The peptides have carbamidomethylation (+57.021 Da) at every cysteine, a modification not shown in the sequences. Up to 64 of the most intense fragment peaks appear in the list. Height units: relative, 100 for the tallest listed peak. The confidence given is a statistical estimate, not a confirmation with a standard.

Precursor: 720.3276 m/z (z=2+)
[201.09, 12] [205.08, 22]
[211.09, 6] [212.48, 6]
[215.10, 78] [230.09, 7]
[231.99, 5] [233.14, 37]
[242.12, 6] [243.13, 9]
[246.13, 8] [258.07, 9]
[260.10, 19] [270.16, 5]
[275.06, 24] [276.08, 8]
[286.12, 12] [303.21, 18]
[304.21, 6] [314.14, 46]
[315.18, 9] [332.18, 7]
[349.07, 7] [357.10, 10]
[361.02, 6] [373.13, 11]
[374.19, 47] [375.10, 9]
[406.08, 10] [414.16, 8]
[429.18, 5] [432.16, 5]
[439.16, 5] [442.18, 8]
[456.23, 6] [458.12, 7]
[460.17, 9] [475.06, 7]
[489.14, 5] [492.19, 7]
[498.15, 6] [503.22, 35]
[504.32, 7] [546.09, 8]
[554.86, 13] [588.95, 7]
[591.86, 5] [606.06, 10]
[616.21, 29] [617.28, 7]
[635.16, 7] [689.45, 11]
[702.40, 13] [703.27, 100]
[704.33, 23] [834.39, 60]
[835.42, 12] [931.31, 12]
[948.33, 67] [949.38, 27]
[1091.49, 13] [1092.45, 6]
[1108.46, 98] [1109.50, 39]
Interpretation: MTVCNMSIEAGAR
Conf.: firm, 99%
Lower-ranked matches: none
Mods: only the fixed ones; Backbone bonds with an ion: 10 of 12; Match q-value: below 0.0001; Protein: 3-isopropylmalate dehydratase large subunit (leuC, P80858); Residues: 217-229; Organism: Bacillus subtilis; Precursor neutral mass: 1438.641 Da; Stretches of unproven order: M1-T2, A12-R13
Peak labels:
[201.09, 12][n/a] [205.08, 22][a2]
[211.09, 6][n/a] [212.48, 6][n/a]
[215.10, 78][b2-H2O] [230.09, 7][n/a]
[231.99, 5][n/a] [233.14, 37][b2]
[242.12, 6][n/a] [243.13, 9][n/a]
[246.13, 8][y2] [258.07, 9][n/a]
[260.10, 19][n/a] [270.16, 5][n/a]
[275.06, 24][n/a] [276.08, 8][n/a]
[286.12, 12][y3-NH3] [303.21, 18][y3]
[304.21, 6][n/a] [314.14, 46][b3-H2O]
[315.18, 9][n/a] [332.18, 7][b3]
[349.07, 7][n/a] [357.10, 10][y4-NH3]
[361.02, 6][n/a] [373.13, 11][n/a]
[374.19, 47][y4] [375.10, 9][y4 isotope]
[406.08, 10][n/a] [414.16, 8][n/a]
[429.18, 5][n/a] [432.16, 5][n/a]
[439.16, 5][n/a] [442.18, 8][n/a]
[456.23, 6][n/a] [458.12, 7][n/a]
[460.17, 9][n/a] [475.06, 7][n/a]
[489.14, 5][n/a] [492.19, 7][b4]
[498.15, 6][n/a] [503.22, 35][y5]
[504.32, 7][y5 isotope] [546.09, 8][n/a]
[554.86, 13][y10++] [588.95, 7][n/a]
[591.86, 5][n/a] [606.06, 10][b5]
[616.21, 29][y6] [617.28, 7][y6 isotope]
[635.16, 7][n/a] [689.45, 11][n/a]
[702.40, 13][n/a] [703.27, 100][y7]
[704.33, 23][y7 isotope] [834.39, 60][y8]
[835.42, 12][y8 isotope] [931.31, 12][y9-NH3]
[948.33, 67][y9] [949.38, 27][y9 isotope]
[1091.49, 13][y10-NH3] [1092.45, 6][y10-NH3 isotope]
[1108.46, 98][y10] [1109.50, 39][y10 isotope]

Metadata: Sample: Bacillus subtilis subsp. subtilis NCIB 3610 = ATCC 6051 = DSM 10. The peptides result from digestion with trypsin. These are HCD spectra. Fragment m/z values are accurate only to about 0.5.